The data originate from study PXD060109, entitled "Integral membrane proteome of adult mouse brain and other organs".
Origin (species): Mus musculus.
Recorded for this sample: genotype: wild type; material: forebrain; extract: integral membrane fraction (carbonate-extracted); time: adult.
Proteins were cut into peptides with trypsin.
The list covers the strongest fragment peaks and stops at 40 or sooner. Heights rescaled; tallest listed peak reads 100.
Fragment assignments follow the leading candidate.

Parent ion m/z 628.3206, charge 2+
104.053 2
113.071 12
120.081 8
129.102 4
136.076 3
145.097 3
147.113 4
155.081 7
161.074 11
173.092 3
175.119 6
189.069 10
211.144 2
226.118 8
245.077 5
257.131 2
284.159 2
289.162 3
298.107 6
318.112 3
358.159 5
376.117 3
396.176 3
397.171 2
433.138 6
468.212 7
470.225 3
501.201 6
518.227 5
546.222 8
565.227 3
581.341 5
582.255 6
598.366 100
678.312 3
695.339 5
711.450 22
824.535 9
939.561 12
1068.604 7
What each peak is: 147.113: y1, 298.107: y2, 468.212: y4, 582.255: y5, 695.339: y6, 173.092: b2, 129.102: y1-H2O, 565.227: y5-NH3, 678.312: y6-NH3, 155.081: b2-H2O, 226.118: b3-H2O, 145.097: a2, 120.081: F immonium
Candidate peptides:
1) ATAFGILNGLC(triox)K: fairly confident
Modifications: trioxidation on C11
Formula: C54H90N14O18S
Bond coverage: 6 of 11
Stretches of unproven order: A1-T2, A3-I6, G9-L10